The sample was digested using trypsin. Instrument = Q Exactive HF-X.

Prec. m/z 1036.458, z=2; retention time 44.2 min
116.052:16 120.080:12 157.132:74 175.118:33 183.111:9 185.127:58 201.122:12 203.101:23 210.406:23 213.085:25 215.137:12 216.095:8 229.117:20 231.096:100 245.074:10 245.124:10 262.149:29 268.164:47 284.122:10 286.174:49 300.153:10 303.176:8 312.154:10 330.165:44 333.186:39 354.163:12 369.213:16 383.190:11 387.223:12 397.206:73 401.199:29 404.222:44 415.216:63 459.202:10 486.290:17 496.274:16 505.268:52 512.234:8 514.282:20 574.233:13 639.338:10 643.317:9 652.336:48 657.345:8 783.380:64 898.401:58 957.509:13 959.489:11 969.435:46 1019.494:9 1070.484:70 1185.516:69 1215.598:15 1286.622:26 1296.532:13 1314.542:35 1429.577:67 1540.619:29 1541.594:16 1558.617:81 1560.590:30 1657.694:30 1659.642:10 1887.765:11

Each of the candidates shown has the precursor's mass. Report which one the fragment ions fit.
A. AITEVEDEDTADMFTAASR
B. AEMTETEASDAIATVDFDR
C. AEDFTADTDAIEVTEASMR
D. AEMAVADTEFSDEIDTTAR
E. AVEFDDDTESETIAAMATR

The peptide is AITEVEDEDTADMFTAASR (A). Totals of matched b and y ions: 20 for A, 1 for B, 1 for C, 1 for D and 2 for E.

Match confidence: very high
Interpreted peaks:
  175.118 y1
  262.149 y2
  333.186 y3
  404.222 y4
  505.268 y5
  652.336 y6
  783.380 y7
  898.401 y8
  969.435 y9
  1070.484 y10
  1185.516 y11
  1314.542 y12
  1429.577 y13
  1558.617 y14
  1657.694 y15
  1887.765 y17
  185.127 b2
  286.174 b3
  415.216 b4
  514.282 b5
  643.317 b6
  245.124 y2-NH3
  1296.532 y12-H2O
  1540.619 y14-H2O
  1541.594 y14-NH3
  268.164 b3-H2O
  397.206 b4-H2O
  496.274 b5-H2O
  157.132 a2
  387.223 a4
  486.290 a5
  201.122 EV-CO internal
  203.101 TE-CO internal
  213.085 TE-H2O internal
  215.137 IT internal
  229.117 EV internal
  231.096 TE internal
  245.074 ED internal
  312.154 TEV-H2O internal
  330.165 TEV internal
  459.202 TEVE internal
  120.080 immonium F